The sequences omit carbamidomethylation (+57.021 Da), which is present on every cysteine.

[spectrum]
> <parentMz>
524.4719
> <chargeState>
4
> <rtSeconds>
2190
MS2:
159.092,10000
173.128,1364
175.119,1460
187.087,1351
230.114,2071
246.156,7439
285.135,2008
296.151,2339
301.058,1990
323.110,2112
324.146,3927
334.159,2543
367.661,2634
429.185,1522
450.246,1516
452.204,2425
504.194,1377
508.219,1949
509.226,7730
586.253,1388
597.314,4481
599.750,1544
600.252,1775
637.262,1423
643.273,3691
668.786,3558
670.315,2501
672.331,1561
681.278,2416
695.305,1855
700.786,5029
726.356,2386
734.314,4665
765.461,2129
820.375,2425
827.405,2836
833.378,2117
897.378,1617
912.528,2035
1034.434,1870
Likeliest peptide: HWGAGWDGGHHYPEM[Oxidation]DAR
Conf.: 99%
Competing matches: none
Intensity explained: 69% | Bond coverage: 13 of 17 | Order not shown by the fragments: H1-W2, G3-A4, M15-D16
Matched peaks: 159.092 imm(W), 509.226 b5, 246.156 y2, 700.786 y12²⁺, 734.314 y6, 324.146 b2, 643.273 y11²⁺, 668.786 y12-CH4SO²⁺, 367.661 y6²⁺, 670.315 y6-CH4SO, 452.204 b4, 681.278 b12²⁺, 296.151 a2, 833.378 y7-CH4SO, 508.219 y4, 1034.434 y8, 695.305 b6, 600.252 b11²⁺ M+1, 897.378 y7, 599.750 b11²⁺, 429.185 y11³⁺, 175.119 y1, 637.262 y5, 586.253 y9²⁺

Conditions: Taxonomy: Homo sapiens. SILAC-labelled A549 cells stimulated with TNF-alpha; tryptic digests enriched for phosphopeptides (TiO2) or diGly peptides (anti-K-GG, SCX fractions); FLAG-TNF receptor complex pull-downs separated by SDS-PAGE with in-gel digestion; LC-MS/MS on Q Exactive. Conditions of this sample: strain: A549; material: cells; treatment: TNF-alpha; extract: diGly ubiquitin remnant enrichment, SCX fractionation; method: SILAC labelling; fraction: 3. Protein digestion was performed with trypsin. Spectra were acquired by HCD fragmentation.